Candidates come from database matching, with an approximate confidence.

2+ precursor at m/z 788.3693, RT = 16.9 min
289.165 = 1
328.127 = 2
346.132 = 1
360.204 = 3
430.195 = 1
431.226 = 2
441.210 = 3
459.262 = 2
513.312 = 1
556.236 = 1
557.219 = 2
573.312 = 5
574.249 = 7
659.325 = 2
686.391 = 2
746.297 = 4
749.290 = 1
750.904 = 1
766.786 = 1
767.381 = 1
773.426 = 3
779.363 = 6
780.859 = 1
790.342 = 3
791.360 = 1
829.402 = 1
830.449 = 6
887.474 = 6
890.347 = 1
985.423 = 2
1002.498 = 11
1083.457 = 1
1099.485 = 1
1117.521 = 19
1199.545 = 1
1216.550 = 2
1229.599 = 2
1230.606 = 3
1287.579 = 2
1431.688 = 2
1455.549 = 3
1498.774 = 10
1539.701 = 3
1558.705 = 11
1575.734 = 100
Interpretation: GSNSLDN[+0.9840]GGSINVAGGR
Probability: 99%
Could also be: n/a
Chemical formula: C61H102N22O27
Calculated monoisotopic mass: 1574.7285 Da
Backbone bonds with an ion: 13 of 16
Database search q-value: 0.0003
Measured neutral mass: 1574.724 Da
Marked peaks: [(289.165, "y3"), (328.127, "b4-H2O"), (346.132, "b4"), (360.204, "y4"), (430.195, "NSLD internal"), (441.210, "b5-H2O"), (459.262, "y5"), (556.236, "b6-H2O"), (557.219, "b6-NH3"), (573.312, "y6"), (574.249, "b6"), (659.325, "y14^2"), (686.391, "y7"), (746.297, "b8"), (773.426, "y8"), (779.363, "prec-H2O^2"), (830.449, "y9"), (887.474, "y10"), (890.347, "b10"), (985.423, "b11-H2O"), (1002.498, "y11"), (1099.485, "b12-H2O"), (1117.521, "y12"), (1216.550, "b13"), (1230.606, "y13"), (1287.579, "b14"), (1431.688, "y15"), (1575.734, "prec")]

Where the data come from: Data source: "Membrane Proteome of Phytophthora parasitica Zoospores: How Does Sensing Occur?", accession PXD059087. Sampled organism(s): Phytophthora nicotianae. Conditions of this sample: material: zoospore cell body membrane fraction; time: zoospore stage; medium: V8 liquid medium, then 2% water agar for 7 days, zoospores released in water; extract: membrane-enriched (Mem-PER), SDS-PAGE gel band in-gel tryptic digest. The proteins had been digested by trypsin. Data acquired on timsTOF Pro.